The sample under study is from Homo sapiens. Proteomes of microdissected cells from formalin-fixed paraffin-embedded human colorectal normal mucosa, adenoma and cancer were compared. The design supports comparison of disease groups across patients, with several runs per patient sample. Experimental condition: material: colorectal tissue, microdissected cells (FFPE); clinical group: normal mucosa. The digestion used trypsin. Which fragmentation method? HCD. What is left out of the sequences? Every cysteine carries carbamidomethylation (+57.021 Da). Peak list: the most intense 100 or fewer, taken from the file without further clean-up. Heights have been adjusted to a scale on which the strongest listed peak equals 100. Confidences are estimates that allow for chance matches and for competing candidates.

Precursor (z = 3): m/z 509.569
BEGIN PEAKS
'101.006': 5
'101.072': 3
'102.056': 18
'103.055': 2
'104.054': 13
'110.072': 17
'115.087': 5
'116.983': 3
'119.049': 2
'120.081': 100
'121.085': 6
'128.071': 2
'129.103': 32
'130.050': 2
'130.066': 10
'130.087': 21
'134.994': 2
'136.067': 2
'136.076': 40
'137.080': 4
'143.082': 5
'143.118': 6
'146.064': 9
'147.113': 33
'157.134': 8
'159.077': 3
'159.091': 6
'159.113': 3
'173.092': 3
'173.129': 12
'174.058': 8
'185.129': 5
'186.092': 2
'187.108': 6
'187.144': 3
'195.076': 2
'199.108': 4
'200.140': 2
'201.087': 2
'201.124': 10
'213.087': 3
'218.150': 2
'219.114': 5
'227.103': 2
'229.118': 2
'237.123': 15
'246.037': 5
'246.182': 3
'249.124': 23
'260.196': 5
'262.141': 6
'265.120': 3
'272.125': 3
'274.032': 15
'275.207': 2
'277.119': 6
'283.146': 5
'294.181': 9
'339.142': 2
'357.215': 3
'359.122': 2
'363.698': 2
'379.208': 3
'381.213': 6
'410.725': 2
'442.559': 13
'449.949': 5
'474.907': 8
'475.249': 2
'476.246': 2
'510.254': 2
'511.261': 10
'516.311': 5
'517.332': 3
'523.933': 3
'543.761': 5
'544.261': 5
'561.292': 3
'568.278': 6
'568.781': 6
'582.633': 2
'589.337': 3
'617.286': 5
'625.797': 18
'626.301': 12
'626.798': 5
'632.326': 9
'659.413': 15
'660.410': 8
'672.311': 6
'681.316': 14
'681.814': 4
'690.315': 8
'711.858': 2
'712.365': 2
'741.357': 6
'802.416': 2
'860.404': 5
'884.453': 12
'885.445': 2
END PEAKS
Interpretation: FEN[+0.9840]GGHGGFLESFK (0.99)
PTMs: deamidation on N3
Chemical formula: C70H95N17O22
Monoisotopic mass: 1525.6838 Da
Source protein: Rap1 GTPase-activating protein 2 (RAP1GAP2, Q684P5)
Taxon: Homo sapiens
Measured neutral mass: 1525.685 Da
Stretches of unproven order: G7-E11
Peaks accounted for: 120.081 imm F; 147.113 y1; 129.103 y1-H2O; 249.124 a2; 130.087 y1-NH3; 102.056 imm E; 625.797 y12^2; 110.072 imm H; 681.316 y13-H2O^2; 884.453 y8; 626.301 y12^2 isotope; 511.261 y9^2; 294.181 y2; 690.315 y13^2; 381.213 y3; 568.278 y11^2; 277.119 b2; 568.781 y11^2 isotope; 121.085 imm F isotope; 617.286 y12-NH3^2; 626.798 y12^2 2nd isotope; 681.814 y13-H2O^2 isotope; 359.122 internal-EN[+0.9840]GG